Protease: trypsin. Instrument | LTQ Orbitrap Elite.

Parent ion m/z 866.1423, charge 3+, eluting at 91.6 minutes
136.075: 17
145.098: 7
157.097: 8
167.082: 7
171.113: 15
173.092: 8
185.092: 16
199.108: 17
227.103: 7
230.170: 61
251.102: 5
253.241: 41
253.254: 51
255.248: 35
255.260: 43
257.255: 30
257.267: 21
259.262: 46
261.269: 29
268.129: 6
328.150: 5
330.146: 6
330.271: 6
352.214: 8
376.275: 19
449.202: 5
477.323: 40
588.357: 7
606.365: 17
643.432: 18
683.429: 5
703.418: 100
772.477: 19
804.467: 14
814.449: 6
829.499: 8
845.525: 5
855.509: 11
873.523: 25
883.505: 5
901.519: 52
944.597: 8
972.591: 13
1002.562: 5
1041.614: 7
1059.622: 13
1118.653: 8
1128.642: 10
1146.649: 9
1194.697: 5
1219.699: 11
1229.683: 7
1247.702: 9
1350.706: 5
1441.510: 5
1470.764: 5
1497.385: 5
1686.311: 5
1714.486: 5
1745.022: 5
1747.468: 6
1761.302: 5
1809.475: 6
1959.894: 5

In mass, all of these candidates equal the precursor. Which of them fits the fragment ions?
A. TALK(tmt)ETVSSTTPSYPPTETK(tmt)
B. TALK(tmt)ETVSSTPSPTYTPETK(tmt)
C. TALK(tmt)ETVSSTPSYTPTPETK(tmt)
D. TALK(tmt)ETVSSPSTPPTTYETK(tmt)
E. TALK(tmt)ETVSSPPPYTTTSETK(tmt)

It is C, TALK(tmt)ETVSSTPSYTPTPETK(tmt). Matched b and y ions per candidate: 13 for A, 14 for B, 16 for C, 10 for D and 10 for E.

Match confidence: 99%
Peak assignments:
| m/z | ion |
|---|---|
| 136.075 | imm(Y) |
| 145.098 | a2 |
| 157.097 | internal-PS-CO |
| 167.082 | internal-PS-H2O |
| 171.113 | internal-TP-CO |
| 173.092 | b2 |
| 185.092 | internal-PS |
| 199.108 | internal-TP |
| 227.103 | internal-PE |
| 230.170 | intact tag |
| 251.102 | internal-SY |
| 328.150 | internal-TPE |
| 352.214 | y4++ |
| 376.275 | y1 |
| 449.202 | internal-TPSY |
| 477.323 | y2 |
| 588.357 | y3-H2O |
| 606.365 | y3 |
| 643.432 | b4 |
| 703.418 | y4 |
| 772.477 | b5 |
| 804.467 | y5 |
| 845.525 | a6 |
| 855.509 | b6-H2O |
| 873.523 | b6 |
| 883.505 | y6-H2O |
| 901.519 | y6 |
| 944.597 | a7 |
| 972.591 | b7 |
| 1002.562 | y7 |
| 1041.614 | b8-H2O |
| 1059.622 | b8 |
| 1118.653 | a9 |
| 1128.642 | b9-H2O |
| 1146.649 | b9 |
| 1229.683 | b10-H2O |
| 1247.702 | b10 |